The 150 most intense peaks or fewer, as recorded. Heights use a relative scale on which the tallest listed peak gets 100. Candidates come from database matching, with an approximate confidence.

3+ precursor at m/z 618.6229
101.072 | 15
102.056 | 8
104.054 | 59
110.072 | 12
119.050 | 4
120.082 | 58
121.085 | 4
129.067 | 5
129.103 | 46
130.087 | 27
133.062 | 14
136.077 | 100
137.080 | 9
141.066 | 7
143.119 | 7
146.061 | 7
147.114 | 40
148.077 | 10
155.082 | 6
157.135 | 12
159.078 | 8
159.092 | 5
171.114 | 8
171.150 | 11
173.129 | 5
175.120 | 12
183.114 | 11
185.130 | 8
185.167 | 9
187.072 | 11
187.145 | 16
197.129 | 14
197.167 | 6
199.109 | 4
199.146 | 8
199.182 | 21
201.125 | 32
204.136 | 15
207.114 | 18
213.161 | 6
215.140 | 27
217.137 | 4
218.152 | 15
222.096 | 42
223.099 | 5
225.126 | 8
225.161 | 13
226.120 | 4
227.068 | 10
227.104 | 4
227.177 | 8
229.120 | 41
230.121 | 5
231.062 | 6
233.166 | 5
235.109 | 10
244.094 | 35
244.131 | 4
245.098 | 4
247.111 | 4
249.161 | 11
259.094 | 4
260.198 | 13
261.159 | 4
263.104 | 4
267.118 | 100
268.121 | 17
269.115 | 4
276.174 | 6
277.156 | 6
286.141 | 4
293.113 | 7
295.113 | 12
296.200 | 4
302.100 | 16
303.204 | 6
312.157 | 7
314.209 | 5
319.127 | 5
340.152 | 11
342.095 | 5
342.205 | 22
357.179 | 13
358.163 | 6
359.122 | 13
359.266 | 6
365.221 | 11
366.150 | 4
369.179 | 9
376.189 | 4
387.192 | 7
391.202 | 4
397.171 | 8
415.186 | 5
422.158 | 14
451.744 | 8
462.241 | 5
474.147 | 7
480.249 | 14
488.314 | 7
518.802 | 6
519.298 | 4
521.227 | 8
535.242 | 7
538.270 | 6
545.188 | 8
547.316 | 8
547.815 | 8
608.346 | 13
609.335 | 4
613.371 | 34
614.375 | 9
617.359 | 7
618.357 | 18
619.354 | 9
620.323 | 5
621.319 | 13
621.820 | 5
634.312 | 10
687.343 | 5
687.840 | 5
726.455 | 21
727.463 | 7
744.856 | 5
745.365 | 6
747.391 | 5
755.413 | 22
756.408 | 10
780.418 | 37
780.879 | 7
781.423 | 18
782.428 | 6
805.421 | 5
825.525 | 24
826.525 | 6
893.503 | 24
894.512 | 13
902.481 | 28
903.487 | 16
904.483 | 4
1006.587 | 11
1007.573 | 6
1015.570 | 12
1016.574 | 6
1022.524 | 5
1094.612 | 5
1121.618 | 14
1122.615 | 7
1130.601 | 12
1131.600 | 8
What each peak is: y1 +K 147.114 | y2 +A 218.152 | y3 +F 365.221 | y3++ 183.114 | y4 +D 480.249 | y5 +K 608.346 | y6 +F 755.413 | y7 +F 902.481 | y7++ 451.744 | y8 +L 1015.570 | y9 +D 1130.601 | y11++ +DQ 687.343 | y12++ +D 744.856 | b2 +MY 295.113 | b3 +A 366.150 | y1-H2O 129.103 | y1-NH3 130.087 | y2-NH3 201.125 | y4-H2O 462.241 | y10-NH3++ 621.319 | a2 267.118 | int. ADD 302.100 | int. QDL 357.179 | int. DDQ 359.122 | int. DLF 376.189 | int. FKD 391.202 | int. DDQD 474.147 | int. FFKD 538.270 | Imm-Q 101.072 | Imm-M 104.054 | Imm-F 120.082 | Imm-Y 136.077 | Imm-F 13C 121.085 | Imm-Y 13C 137.080 | a2 13C 268.121 | y10-NH3++ 13C 621.820 | y11++ 13C 687.840 | y7 13C 903.487 | y7 13C2 904.483 | y8 13C 1016.574 | y9 13C 1131.600
Putative peptide: MYADDQDLFFKDFAK, 0.99
Formula: C86H120N18O26S; Calculated mass: 1852.8342 Da; Intensity explained: 42%; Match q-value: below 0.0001; From protein: Cytochrome c peroxidase, mitochondrial (CCP1, Q5AEN1); Taxon: Candida albicans; Measured neutral mass: 1852.847 Da; Order not fixed by the main ion series: M1-Y2, D5-Q6

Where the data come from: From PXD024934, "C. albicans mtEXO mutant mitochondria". The sample is from Candida albicans. The sample: material: isolated mitochondria; extract: FASP trypsin digest. Digestion of the proteins employed trypsin. Instrument and fragmentation method: LTQ Orbitrap Elite, HCD.